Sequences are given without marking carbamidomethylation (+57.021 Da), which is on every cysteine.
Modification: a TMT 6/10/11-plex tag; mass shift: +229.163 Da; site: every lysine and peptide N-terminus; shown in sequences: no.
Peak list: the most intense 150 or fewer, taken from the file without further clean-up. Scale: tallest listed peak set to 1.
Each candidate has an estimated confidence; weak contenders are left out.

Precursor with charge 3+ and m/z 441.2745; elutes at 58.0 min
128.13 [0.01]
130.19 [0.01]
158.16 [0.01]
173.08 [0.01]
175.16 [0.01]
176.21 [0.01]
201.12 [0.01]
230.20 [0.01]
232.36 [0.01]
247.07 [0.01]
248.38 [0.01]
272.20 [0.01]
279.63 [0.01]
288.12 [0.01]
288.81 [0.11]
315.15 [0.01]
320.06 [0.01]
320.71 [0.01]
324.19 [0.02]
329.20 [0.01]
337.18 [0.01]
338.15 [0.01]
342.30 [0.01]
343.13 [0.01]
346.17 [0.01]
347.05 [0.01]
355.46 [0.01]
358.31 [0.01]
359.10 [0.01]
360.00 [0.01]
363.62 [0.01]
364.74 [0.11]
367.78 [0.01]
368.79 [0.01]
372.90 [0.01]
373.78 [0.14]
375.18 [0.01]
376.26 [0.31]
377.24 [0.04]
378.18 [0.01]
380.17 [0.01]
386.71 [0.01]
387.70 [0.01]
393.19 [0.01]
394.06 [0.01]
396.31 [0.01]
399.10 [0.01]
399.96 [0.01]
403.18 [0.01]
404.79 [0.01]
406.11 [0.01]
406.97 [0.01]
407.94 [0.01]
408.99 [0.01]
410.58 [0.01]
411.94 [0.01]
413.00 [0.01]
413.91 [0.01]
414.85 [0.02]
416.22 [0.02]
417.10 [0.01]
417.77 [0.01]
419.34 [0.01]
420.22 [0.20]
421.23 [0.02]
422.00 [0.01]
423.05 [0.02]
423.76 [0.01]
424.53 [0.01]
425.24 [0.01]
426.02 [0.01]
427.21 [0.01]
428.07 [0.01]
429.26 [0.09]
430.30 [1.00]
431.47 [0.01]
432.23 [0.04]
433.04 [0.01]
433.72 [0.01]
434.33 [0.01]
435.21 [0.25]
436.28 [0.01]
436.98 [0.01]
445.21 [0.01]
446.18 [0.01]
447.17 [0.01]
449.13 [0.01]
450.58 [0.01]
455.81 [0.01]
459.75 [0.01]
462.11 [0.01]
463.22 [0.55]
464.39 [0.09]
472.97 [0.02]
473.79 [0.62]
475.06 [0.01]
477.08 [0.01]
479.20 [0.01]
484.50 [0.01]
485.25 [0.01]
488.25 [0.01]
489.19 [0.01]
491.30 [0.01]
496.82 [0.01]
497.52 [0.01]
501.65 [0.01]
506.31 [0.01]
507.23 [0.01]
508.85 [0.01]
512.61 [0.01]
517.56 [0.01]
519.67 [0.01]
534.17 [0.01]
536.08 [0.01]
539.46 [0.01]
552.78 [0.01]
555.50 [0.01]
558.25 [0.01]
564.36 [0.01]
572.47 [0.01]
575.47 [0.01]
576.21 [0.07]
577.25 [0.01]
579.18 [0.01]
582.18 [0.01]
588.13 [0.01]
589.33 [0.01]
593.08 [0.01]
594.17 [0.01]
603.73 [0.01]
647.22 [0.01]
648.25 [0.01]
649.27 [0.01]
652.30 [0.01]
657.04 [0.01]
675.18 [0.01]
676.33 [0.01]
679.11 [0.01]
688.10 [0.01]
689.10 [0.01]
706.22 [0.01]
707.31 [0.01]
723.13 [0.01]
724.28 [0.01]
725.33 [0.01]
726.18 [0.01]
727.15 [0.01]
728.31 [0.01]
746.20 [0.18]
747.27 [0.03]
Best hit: GTSTGIISK
Confidence: fairly high, 85%
Competing matches: AISSSAISK (very low, 10%)
The fragments do not clearly separate these candidates.
Mods: only the fixed ones; Precursor mass error: -0.1 ppm; Matched intensity: 75%; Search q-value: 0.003; Order taken from the database: G1-I7
Ion assignments under the best match: y(1) at 376.26, y(2) at 463.22, b(7)++ at 430.30, b(8)++ at 473.79, b(4)++ or y(3)++ at 288.81, b(6)-H2O++ or y(5)-H2O++ at 364.74, y(5)++ or b(6)++ at 373.78, b(6) or y(5) at 746.20, parent-H2O+++ at 435.21, y(1) isotope at 377.24, y(2) isotope at 464.39

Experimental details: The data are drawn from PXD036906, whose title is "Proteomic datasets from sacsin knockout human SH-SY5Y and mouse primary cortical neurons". Organism: Mus musculus. For digestion, trypsin was used. Which fragmentation method? CID. Fragment tolerance: 0.5 m/z.